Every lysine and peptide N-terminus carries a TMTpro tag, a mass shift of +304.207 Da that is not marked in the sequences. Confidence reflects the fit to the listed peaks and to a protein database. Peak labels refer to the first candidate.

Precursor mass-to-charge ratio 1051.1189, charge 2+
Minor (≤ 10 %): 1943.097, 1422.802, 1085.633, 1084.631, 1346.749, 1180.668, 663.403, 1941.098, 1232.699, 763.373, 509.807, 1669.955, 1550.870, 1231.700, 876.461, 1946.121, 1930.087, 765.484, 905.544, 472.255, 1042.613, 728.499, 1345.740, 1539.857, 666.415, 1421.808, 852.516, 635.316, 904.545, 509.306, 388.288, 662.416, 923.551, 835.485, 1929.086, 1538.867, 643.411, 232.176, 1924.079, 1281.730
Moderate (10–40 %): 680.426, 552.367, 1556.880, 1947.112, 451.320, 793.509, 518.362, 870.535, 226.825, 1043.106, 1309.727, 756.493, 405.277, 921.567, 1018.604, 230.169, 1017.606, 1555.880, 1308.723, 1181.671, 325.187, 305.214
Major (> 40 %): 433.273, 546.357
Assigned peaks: {"y1": 451.320, "y2": 552.367, "y3": 680.426, "y4": 793.509, "y5": 921.567, "y6": 1084.631, "y7": 1231.700, "y8": 1345.740, "y10": 1555.880, "b1": 433.273, "b2": 546.357, "b3": 643.411, "b4": 756.493, "b5": 870.535, "b6": 1017.606, "b7": 1180.668, "b8": 1308.723, "b9": 1421.808, "y3-H2O": 662.416, "y3-NH3": 663.403, "y5-NH3": 904.545, "a1": 405.277, "a2": 518.362, "a4": 728.499, "prec-NH3²⁺": 1042.613, "internal-PLN": 325.187, "internal-PLNF": 472.255, "internal-PLNFY": 635.316, "internal-PLNFYQ": 763.373, "intact tag": 305.214, "b6 isotope": 1018.604, "y6 isotope": 1085.633, "b7 isotope": 1181.671, "y7 isotope": 1232.699, "b8 isotope": 1309.727}
Best match: QLPLNFYQIQTK [very strong, 99%]
Modified residues: only the fixed ones | Molecular formula: C86[13C]14H159N19[15N]4O25 | Theoretical neutral mass: 2100.2229 Da | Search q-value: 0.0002

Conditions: Digestion: trypsin. What were the spectra measured on? Orbitrap Fusion Lumos.